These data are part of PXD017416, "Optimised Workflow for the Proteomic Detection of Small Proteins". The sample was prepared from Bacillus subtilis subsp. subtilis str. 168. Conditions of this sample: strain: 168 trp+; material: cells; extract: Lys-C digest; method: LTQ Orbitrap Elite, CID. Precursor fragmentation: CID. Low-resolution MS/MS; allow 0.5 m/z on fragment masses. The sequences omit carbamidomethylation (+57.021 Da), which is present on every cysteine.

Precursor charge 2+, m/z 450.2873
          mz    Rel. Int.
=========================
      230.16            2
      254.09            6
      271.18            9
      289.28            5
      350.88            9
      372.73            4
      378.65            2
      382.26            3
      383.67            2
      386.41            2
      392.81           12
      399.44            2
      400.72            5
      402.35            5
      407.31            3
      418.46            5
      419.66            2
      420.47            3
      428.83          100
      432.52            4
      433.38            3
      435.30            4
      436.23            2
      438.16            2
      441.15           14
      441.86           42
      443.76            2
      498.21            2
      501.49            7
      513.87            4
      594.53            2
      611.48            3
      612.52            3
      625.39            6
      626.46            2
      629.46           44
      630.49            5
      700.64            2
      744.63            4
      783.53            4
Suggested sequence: VK(carb)QVIAAK
Estimated confidence: highly likely, 85%
Next best: other [less likely, 15%]
Modified residues: carbamylation on K2; Intensity explained: 30%; Protein: Elongation factor Ts (tsf, P80700); Residues: 253-260; Organism: Bacillus subtilis; Order not fixed by the main ion series: V1-K2, A6-K8
Fragment assignments: 271.18 b2, 289.28 y3, 382.26 b3-NH3, 399.44 b3, 402.35 y4, 441.15 parent-H2O++, 501.49 y5, 594.53 b5-NH3, 611.48 b5, 629.46 y6, 630.49 y6 M+1, 783.53 y7-NH3